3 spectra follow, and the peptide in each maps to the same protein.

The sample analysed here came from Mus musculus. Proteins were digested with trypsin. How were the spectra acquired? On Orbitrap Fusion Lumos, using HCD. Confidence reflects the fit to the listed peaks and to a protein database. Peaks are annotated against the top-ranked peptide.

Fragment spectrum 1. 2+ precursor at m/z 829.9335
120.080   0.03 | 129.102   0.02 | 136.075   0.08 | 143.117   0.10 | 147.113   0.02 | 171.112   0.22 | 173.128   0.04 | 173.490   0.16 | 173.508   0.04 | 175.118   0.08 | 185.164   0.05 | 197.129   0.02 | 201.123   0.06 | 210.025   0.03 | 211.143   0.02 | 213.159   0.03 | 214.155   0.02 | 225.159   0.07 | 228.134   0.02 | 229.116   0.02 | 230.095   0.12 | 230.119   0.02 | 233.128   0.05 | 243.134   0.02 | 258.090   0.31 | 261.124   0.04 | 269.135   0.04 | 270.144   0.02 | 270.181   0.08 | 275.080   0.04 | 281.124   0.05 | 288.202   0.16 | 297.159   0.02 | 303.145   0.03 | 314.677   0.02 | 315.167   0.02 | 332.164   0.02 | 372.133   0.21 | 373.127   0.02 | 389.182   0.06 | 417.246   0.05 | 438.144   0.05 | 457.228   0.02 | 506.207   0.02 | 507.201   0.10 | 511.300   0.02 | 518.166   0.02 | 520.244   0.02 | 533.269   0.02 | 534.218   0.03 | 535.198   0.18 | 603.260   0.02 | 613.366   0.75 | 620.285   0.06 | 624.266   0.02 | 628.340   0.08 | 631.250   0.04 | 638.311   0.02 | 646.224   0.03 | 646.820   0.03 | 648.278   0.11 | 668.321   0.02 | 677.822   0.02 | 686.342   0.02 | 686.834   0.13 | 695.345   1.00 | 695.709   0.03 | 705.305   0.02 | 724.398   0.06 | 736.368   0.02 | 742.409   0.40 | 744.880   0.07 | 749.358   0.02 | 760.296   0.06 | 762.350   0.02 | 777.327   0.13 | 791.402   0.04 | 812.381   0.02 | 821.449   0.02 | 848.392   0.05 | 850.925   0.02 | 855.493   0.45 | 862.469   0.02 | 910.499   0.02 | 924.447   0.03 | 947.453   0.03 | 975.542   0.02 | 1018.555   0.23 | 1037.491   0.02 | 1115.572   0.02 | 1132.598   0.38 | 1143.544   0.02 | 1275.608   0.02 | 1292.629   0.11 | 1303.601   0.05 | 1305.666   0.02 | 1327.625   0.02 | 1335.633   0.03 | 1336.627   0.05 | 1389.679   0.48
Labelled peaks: y11++ = 695.345, y5 = 613.366, y11 = 1389.679, y7 = 855.493, y6 = 742.409, y9 = 1132.598, int(PC(cam)) = 258.090, y8 = 1018.555, b2 = 171.112, int(PC(cam)N) = 372.133, int(PC(cam)NY) = 535.198, y2 = 288.202, int(PC(cam)NYLE) = 777.327, y11-NH3++ = 686.834, int(PC(cam)-CO) = 230.095, int(PC(cam)NYL) = 648.278, y10 = 1292.629, a2 = 143.117, y1 = 175.118, b3 = 270.181, Imm-Y = 136.075, y12++ = 744.880, int(VE-CO) = 201.123, y6-H2O = 724.398, int(LV-CO) = 185.164, y3 = 417.246, int(C(cam)NY) = 438.144, int(C(cam)N) = 275.080, y10++ = 646.820, int(LV) = 213.159, y9-NH3 = 1115.572, int(VP) = 197.129, y11-H2O++ = 686.342, y10-NH3++ = 638.311, b10 = 1143.544, y12-NH3++ = 736.368, int(LE) = 243.134, int(VE) = 229.116, y10-NH3 = 1275.608, int(NYLE) = 520.244
Peptide call: GLVPC(cam)NYLEPVELR 0.99

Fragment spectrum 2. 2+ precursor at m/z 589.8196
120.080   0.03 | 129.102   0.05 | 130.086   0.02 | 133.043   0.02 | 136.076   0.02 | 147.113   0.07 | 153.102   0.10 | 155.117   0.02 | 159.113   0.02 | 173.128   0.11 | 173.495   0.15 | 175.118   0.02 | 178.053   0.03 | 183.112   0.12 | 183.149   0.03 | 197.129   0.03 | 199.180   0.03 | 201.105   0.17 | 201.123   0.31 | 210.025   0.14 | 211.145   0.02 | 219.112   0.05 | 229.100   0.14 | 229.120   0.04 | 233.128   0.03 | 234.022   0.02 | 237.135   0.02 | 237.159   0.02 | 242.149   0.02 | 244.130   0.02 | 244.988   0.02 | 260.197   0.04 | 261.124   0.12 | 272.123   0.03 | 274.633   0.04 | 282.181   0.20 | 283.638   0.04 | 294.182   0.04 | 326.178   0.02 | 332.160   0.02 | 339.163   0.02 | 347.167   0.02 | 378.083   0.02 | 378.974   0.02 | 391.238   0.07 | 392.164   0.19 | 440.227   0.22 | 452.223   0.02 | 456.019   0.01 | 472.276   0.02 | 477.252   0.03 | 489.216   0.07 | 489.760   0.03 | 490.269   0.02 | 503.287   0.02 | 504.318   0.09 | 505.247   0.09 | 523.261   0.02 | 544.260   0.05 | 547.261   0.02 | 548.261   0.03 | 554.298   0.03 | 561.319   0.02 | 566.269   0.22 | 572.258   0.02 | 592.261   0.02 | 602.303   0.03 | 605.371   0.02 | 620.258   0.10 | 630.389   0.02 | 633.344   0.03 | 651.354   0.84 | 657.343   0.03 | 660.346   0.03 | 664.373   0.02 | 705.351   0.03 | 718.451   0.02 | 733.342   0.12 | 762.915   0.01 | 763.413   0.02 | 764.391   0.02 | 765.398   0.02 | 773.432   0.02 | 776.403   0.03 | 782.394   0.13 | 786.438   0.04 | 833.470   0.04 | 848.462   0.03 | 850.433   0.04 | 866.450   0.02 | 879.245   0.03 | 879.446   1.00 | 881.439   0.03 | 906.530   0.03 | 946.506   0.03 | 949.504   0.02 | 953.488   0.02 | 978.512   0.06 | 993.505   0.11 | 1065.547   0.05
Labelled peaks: y7 = 879.446, y5 = 651.354, b2 = 201.123, y7++ = 440.227, b3-H2O = 282.181, int(MPY) = 392.164, int(PM-CO) = 201.105, int(PM) = 229.100, y6 = 782.394, b2-H2O = 183.112, int(PY) = 261.124, int(PMPYML) = 733.342, a2 = 173.128, int(PMPYM) = 620.258, int(PYML) = 505.247, y3 = 391.238, y1 = 147.113, int(PMPY) = 489.216, y8 = 978.512, y9 = 1065.547, y1-H2O = 129.102, y2 = 260.197, y8++ = 489.760, int(VP) = 197.129, int(PY-CO) = 233.128, y4 = 554.298, y5++ = 326.178, Imm-Y = 136.076, y1-NH3 = 130.086
Peptide call: LSVPMPYMLK 0.99
Looks chimeric with: HVNTNPLC(cam)DLTPIFK, charge 3, m/z 590.31; its peaks: b2 = 237.135, y2 = 294.182, b4 = 452.223, y4 = 504.318, b5 = 566.269, y6 = 718.451, b7 = 776.403, y8 = 993.505

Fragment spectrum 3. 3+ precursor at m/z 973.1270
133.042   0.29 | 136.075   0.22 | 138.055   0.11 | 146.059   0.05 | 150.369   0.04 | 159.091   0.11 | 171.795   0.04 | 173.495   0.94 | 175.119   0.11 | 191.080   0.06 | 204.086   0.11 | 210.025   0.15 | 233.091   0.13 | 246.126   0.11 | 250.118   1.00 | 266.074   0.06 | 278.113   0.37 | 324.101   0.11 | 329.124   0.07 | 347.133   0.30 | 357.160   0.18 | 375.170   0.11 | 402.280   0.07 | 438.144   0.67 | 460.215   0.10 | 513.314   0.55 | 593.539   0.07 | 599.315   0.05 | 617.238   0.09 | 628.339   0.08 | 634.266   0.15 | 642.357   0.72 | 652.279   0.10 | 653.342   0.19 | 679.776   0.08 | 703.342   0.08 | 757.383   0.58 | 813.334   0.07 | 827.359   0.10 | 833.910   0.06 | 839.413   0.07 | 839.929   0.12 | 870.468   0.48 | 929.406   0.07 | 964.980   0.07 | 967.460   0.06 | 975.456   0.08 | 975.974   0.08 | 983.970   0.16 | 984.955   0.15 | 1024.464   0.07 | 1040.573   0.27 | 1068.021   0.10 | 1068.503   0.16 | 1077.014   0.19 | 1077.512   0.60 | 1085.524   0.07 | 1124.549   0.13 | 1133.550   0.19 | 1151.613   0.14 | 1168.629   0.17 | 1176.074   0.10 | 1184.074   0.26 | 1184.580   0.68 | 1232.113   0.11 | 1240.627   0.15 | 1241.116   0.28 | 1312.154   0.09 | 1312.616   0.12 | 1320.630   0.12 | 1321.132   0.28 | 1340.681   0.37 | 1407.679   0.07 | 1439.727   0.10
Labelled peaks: a2 = 250.118, y5 = 642.357, y20++ isotope = 1184.580, b3 = 438.144, y6 = 757.383, y4 = 513.314, y7 = 870.468, y12 = 1340.681, b2 = 278.113, Imm-C(cam) = 133.042, y22++ isotope = 1321.132, y9 = 1040.573, y20++ = 1184.074, Imm-Y = 136.075, y18++ = 1077.014, y19++ = 1133.550, int(C(cam)LT-H2O) = 357.160, y10 = 1168.629, y18-NH3++ = 1068.503, y17++ = 983.970, b5-H2O = 634.266, y21++ = 1240.627, y10-NH3 = 1151.613, y19-H2O++ = 1124.549, y22++ = 1320.630, Imm-W = 159.091, int(C(cam)LT) = 375.170, y1 = 175.119, int(YC(cam)) = 324.101, y21-NH3++ = 1232.113, b5 = 652.279, y17-NH3++ = 975.456, b17++ = 1024.464, prec-NH3+++ = 967.460
Peptide call: NYC(cam)LTLWC(cam)EHTVGDQGLIDEPIQR 0.99

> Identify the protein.
Neutrophil cytosol factor 2 (Ncf2, O70145).

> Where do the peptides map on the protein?
GLVPCNYLEPVELR (287-300), LSVPMPYMLK (345-354), NYCLTLWCEHTVGDQGLIDEPIQR (418-441).

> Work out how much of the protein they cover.
They cover 48 of 525 residues (9%).